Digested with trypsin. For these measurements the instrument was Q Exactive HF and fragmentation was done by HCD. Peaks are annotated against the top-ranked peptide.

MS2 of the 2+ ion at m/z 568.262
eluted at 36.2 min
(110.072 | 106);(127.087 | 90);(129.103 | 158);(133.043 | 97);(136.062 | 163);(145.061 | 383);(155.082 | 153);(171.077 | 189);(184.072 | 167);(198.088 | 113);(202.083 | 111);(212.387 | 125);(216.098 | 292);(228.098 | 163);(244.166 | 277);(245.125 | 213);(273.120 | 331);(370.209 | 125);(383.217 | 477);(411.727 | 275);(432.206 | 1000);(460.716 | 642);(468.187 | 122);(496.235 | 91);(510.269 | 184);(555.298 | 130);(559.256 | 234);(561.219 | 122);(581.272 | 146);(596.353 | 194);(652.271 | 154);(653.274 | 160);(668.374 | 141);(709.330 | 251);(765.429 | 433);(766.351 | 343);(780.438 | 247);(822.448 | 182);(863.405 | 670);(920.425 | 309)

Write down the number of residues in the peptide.
Number of residues: 13.

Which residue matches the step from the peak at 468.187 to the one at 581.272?
The match is leucine or isoleucine (L/I): gap 113.085, residue mass 113.084.

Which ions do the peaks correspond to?
y2 +PK: 244.166
y4 +GS[Phospho]: 468.187
y5 +L: 581.272
y7 +GA: 709.330
y8 +G: 766.351
y9 +P: 863.405
y9++: 432.206
y10 +G: 920.425
y10++: 460.716
y11++ +A: 496.235
b2 +SG: 145.061
b3 +A: 216.098
b4 +G: 273.120
y1-H2O: 129.103
y4-H3PO4: 370.209
y8-H3PO4: 668.374
y9-H3PO4: 765.429
y9-H3PO4++: 383.217
y10-H3PO4: 822.448
y10-H3PO4++: 411.727
b3-H2O: 198.088
a4: 245.125
p-H2O++: 559.256
internal GP-CO: 127.087
internal GP: 155.082

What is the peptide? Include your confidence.
SGAGPGGALGS[Phospho]PK
ID confidence: 99%
Other possibilities: none

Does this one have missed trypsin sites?
None were missed.

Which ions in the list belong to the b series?
b2, b3 and b4.

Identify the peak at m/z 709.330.
m/z 709.330 represents y7, namely the last 7 residues (GALGSPK), charge 1+.